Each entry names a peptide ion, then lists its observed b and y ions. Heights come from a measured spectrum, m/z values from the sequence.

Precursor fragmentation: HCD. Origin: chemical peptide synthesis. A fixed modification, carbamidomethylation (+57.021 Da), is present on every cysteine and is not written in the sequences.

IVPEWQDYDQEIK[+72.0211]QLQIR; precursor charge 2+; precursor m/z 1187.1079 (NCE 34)
175.119;47 y1
213.160;11 b2
288.203;23 y2
416.262;53 y3
529.346;47 y4
657.404;61 y5
857.520;100 y6
970.604;63 y7
1081.032;14 y16++
1099.647;50 y8
1227.706;80 y9
1342.733;65 y10
1505.796;63 y11
1620.823;71 y12
1748.881;29 y13
1934.961;14 y14

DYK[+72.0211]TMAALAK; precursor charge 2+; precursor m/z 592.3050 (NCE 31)
147.113;32 y1
218.150;35 y2
237.158;1 y5++
279.098;15 b2
331.234;18 y3
353.202;1 y7++
356.155;2 b5++
402.271;15 y4
427.192;1 b7++
453.260;22 y8++
473.308;19 y5
479.214;43 b3
534.792;2 y9++
580.261;3 b4
604.349;34 y6
705.396;100 y7
782.339;2 b6
853.376;1 b7
905.512;41 y8
1037.497;1 b9
1068.576;1 y9

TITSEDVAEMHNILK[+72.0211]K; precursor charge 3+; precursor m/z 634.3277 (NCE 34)
147.113;77 y1
215.139;100 b2
316.187;5 b3
347.229;32 y2
460.313;18 y3
478.273;9 y7++
573.397;6 y4
578.313;9 y9++
607.772;6 b11++
627.847;9 y10++
664.793;6 b12++
687.440;18 y5
749.882;9 y12++
793.398;19 y13++
824.499;24 y6
843.922;29 y14++
946.436;7 b9
955.539;22 y7
1084.582;24 y8
1155.619;35 y9
1254.688;12 y10
1369.714;8 y11

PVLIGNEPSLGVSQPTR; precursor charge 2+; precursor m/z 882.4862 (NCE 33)
175.119;11 y1
197.128;70 b2
276.167;1 y2
310.213;58 b3
373.219;14 y3
423.297;5 b4
480.318;2 b5
501.278;3 y4
521.288;3 y10++
588.310;10 y5
594.361;2 b6
687.378;3 y6
723.404;5 b7
744.400;15 y7
857.484;5 y8
944.516;6 y9
1041.569;100 y10
1170.611;16 y11
1284.654;17 y12
1341.676;77 y13
1454.760;33 y14
1488.806;2 b15
1567.844;14 y15
1666.912;2 y16

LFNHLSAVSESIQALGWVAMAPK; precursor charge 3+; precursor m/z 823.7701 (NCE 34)
147.113;30 y1
244.166;98 y2
261.160;7 b2
315.203;57 y3
375.203;6 b3
446.243;26 y4
485.261;10 b9++
512.262;16 b4
517.280;37 y5
549.783;5 b10++
593.299;12 b11++
616.349;25 y6
625.346;39 b5
712.378;20 b6
713.870;6 b13++
749.388;14 b14++
783.415;33 b7
802.428;40 y7
859.449;95 y8
882.483;100 b8
969.515;16 b9
972.534;47 y9
1043.571;47 y10
1098.558;18 b10
1171.629;28 y11
1185.590;52 b11
1298.674;10 b12
1426.733;5 b13
1497.770;11 b14